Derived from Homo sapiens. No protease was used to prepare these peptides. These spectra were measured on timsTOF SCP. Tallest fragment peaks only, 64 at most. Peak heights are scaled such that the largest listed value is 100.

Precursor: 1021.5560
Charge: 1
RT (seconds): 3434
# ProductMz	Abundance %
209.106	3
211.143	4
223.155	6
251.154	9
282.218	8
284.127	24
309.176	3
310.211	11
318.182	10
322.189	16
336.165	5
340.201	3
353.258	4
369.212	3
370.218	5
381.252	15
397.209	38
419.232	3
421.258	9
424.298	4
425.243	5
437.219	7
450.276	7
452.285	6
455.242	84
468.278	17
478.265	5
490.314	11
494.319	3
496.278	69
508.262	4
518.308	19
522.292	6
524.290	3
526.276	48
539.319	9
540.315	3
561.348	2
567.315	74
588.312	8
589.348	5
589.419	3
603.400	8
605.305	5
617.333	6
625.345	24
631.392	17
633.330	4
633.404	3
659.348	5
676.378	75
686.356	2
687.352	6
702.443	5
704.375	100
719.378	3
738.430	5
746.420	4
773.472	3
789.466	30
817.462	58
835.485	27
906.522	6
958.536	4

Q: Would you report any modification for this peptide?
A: The answer is no.

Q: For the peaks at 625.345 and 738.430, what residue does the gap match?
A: gap=113.085; residue=leucine or isoleucine (L/I); residue mass=113.084

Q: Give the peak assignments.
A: 704.375 (b(7)+), 455.242 (y(3)+), 676.378 (a(7)+), 567.315 (b(6)+), 496.278 (b(5)+), 817.462 (b(8)+), 526.276 (y(4)+), 397.209 (b(4)+), 789.466 (a(8)+), 835.485 (y(7)+), 284.127 (b(3)+), 625.345 (y(5)+), 518.308 (internal PIVAH), 468.278 (a(5)+), 631.392 (internal PIVAHL), 322.189 (internal AHL), 381.252 (internal APIV), 310.211 (internal PIV), 318.182 (y(2)+), 539.319 (a(6)+), 421.258 (internal IVAH), 251.154 (internal HL), 223.155 (internal HL-CO), 906.522 (y(8)+), 478.265 (b(5)-H2O+), 738.430 (y(6)+), 211.143 (internal PI), 508.262 (y(4)-H2O+), 369.212 (a(4)+), 540.315 (a(6)+ isotope), 209.106 (internal AH)

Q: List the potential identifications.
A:
1) DAPIVAHLW (confident)

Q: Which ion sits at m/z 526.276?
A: The identity of the m/z 526.276 peak is y(4)+: the last 4 residues (AHLW), charge 1+.